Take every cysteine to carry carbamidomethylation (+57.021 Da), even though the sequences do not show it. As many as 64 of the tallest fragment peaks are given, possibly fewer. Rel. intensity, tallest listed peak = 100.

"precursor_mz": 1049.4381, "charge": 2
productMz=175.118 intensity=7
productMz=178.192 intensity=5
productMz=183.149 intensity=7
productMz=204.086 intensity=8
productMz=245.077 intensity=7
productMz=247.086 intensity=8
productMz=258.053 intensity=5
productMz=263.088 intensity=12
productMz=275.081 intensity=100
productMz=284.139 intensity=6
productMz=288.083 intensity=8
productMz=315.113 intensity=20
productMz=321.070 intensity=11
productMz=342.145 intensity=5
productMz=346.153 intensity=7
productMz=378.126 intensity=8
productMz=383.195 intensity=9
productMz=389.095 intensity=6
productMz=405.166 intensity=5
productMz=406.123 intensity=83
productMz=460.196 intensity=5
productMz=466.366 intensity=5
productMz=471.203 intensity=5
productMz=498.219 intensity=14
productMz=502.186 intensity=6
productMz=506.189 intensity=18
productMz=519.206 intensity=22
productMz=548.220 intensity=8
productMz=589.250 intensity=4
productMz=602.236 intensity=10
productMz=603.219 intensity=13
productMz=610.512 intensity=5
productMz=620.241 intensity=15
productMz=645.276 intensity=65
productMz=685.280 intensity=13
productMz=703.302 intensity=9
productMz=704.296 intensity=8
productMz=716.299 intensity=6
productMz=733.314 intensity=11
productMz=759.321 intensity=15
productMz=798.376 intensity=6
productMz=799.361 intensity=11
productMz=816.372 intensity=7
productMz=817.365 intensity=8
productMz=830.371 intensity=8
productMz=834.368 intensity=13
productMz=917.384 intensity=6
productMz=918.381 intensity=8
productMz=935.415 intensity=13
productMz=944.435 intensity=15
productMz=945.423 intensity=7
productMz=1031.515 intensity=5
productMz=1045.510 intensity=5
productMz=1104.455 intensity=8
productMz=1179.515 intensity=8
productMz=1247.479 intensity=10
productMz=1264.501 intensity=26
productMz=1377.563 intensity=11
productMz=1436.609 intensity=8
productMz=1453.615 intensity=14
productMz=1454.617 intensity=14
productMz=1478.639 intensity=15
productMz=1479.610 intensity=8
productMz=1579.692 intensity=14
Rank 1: NCMLTTICCGKNPLGDDE
P(correct): 99%
Close rivals: nothing close
Molecular formula: C82H136N24O32S4
Theoretical neutral mass: 2096.8635 Da
Matched intensity: 75%
Bonds covered: 12 of 17
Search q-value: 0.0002
From protein: Rhodopsin (RHO, P08100)
Species: Homo sapiens
Measured neutral mass: 2096.862 Da
Peptide ends: one end was not made by the enzyme
Ions assigned:
y2	263.088
y5	548.220
y6	645.276
y7	759.321
y9	944.435
y10	1104.455
y11	1264.501
y12	1377.563
y13	1478.639
y14	1579.692
b2	275.081
b3	406.123
b4	519.206
b5	620.241
b12	1453.615
b16²⁺	918.381
y2-H2O	245.077
y11-NH3	1247.479
b2-NH3	258.053
b3-NH3	389.095
b4-NH3	502.186
b5-H2O	602.236
b5-NH3	603.219
b6-H2O	703.302
b7-H2O	816.372
b7-NH3	817.365
a2	247.086
a3	378.126
internal GDD	288.083
internal CC	321.070
internal CGK	346.153
internal PLGD	383.195
internal CML	405.166
internal CGKN	460.196
internal PLGDD	498.219
internal CCGK	506.189
b12 M+1	1454.617

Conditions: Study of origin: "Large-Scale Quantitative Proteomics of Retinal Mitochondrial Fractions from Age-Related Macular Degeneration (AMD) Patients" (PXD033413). Sampled organism(s): Homo sapiens. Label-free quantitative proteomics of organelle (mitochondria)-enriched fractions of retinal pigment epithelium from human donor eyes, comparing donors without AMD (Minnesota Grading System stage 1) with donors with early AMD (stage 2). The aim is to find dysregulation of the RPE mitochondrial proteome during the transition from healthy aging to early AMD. Experimental condition: material: retinal pigment epithelium, organelle-enriched fraction; clinical group: no AMD (Minnesota Grading System stage 1). The protease used was trypsin. The mass spectrometer was Orbitrap Fusion Lumos.